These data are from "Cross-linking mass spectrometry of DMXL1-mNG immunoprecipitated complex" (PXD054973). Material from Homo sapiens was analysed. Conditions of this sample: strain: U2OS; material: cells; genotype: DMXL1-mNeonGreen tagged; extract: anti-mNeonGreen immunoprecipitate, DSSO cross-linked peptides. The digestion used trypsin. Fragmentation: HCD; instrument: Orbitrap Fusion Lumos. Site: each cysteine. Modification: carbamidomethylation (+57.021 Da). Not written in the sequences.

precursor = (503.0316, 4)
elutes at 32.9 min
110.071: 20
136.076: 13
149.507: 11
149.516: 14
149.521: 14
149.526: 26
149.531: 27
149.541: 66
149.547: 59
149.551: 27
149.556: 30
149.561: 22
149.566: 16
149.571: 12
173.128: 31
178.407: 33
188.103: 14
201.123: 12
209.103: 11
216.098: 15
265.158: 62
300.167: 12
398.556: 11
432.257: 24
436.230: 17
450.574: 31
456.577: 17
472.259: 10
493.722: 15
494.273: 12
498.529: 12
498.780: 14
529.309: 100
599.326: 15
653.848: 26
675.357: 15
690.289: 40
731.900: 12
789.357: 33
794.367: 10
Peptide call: HAQVLSGHLLHSSLPGLSR
Confidence in the match: 90%
Precursor error: +0.3 ppm
Bond coverage: 7 of 18
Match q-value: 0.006
Source protein: DmX-like protein 1 (DMXL1, Q9Y485)
Position in protein: 1485-1503
Taxon: Homo sapiens
Measured neutral mass: 2008.097 Da
Specificity: one end was not made by the enzyme
Peak labels: 110.071 (H immonium); 209.103 (b2); 265.158 (y5(2+)); 398.556 (b11(3+)); 432.257 (y4); 436.230 (b4); 456.577 (b13(3+)); 472.259 (b9(2+)); 494.273 (b14(3+)); 498.529 (parent-H2O(4+)); 498.780 (parent-NH3(4+)); 529.309 (y5); 675.357 (b7-H2O); 731.900 (b14-H2O(2+))